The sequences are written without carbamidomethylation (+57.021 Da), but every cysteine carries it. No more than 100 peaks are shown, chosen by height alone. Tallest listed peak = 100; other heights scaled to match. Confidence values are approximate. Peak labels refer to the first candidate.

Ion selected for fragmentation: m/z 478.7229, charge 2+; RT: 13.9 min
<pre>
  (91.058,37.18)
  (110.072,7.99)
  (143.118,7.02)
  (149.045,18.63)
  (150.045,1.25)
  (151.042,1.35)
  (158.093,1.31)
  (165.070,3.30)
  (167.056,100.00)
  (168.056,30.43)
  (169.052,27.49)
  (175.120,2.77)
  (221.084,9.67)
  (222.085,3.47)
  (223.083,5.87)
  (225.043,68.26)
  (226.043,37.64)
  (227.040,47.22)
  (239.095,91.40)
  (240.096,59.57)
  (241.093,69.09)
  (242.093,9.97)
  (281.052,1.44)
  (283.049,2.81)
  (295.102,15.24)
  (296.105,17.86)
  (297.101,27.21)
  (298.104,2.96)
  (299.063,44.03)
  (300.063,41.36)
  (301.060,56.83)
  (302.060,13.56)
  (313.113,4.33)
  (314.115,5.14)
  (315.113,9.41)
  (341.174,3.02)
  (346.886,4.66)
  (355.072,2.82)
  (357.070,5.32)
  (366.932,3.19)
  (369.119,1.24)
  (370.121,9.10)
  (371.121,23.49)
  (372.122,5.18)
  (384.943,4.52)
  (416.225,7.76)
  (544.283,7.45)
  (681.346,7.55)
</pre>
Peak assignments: imm H at 110.072 | y1-NH3 at 158.093 | y1 at 175.120 | y6(2+) at 341.174 | y4 at 416.225 | y5 at 544.283 | y6 at 681.346
Best hit: M(ox)QHQGPSR [highly likely]
PTMs: oxidation on M1 | Elemental formula: C37H61N15O13S | Precursor error: +1.9 ppm | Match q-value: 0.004 | Measured neutral mass: 955.431 Da

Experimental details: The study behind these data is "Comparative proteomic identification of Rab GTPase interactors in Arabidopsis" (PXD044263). The sample comes from Arabidopsis thaliana. The study sought candidate interactors of post-Golgi Rab GTPases in Arabidopsis roots. GFP-tagged RAB-A5c, RAB-A2a and RAB-G3f were pulled down with anti-GFP beads from crosslinked microsomes, with untagged wild-type Col-0 plants as control, about three replicates per line. Interactor lists were ranked by comparing the proteomes. Conditions of this sample: strain: Col-0; material: roots; treatment: naphthyl acetic acid; dose: 5 µM; time: 3 days after treatment (17 days growth); medium: 0.3x Murashige and Skoog, 1% sucrose, liquid; extract: anti-GFP co-immunoprecipitation of crosslinked microsomes. The enzyme used for digestion was trypsin. Note that the instrument was Q Exactive.